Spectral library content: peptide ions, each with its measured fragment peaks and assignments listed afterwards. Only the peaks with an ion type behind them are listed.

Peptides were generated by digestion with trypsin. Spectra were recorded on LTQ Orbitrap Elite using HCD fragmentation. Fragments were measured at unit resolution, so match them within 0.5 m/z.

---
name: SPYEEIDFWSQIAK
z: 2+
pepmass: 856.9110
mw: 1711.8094
MZ: [147.10, 157.02, 159.06, 185.02, 218.17, 330.19, 331.24, 348.23, 442.30, 449.29, 459.26, 477.27, 478.25, 546.35, 606.22, 719.33, 732.43, 733.42, 813.59, 834.34, 879.56, 880.53, 994.56, 995.58, 1107.65, 1108.65, 1236.64, 1237.64, 1365.74, 1366.73, 1528.78, 1529.84]
rel_int: [170, 635, 122, 671, 341, 181, 240, 385, 123, 174, 228, 369, 125, 494, 500, 164, 430, 125, 279, 155, 404, 190, 999, 229, 580, 223, 604, 279, 498, 279, 300, 196]
ion: ["y1+", "a2+", "imm. W", "b2+", "y2+", "b3-H2O+", "y3+", "b3+", "y4-NH3+", "a4+", "b4-H2O+ or y4+", "b4+", "b4+ iso1", "y5+", "b5+", "b6+", "y6+", "y6+ iso1", "y13++", "b7+", "y7+", "y7+ iso1", "y8+", "y8+ iso1", "y9+", "y9+ iso1", "y10+", "y10+ iso1", "y11+", "y11+ iso1", "y12+", "y12+ iso1"]
Est. probability: 0.99

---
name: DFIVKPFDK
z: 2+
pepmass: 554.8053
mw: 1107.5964
MZ: [120.12, 129.17, 147.07, 235.16, 262.28, 263.13, 376.18, 377.20, 423.93, 475.30, 488.25, 497.50, 506.27, 507.34, 546.03, 616.35, 634.37, 635.33, 700.44, 715.48, 733.50, 734.43, 846.54, 962.55]
rel_int: [89, 303, 213, 999, 178, 763, 355, 63, 585, 92, 131, 306, 776, 159, 184, 101, 450, 166, 93, 87, 772, 258, 479, 87]
ion: ["imm. F", "y1-H2O+", "y1+", "a2+", "y2+", "b2+", "b3+", "b3+ iso1", "y7++", "b4+", "y4-H2O+", "y8++", "y4+", "y4+ iso1", "precursor-H2O++", "y5-H2O+", "y5+", "y5+ iso1", "b6+", "y6-H2O+", "y6+", "y6+ iso1", "y7+", "b8+"]
Est. probability: 0.99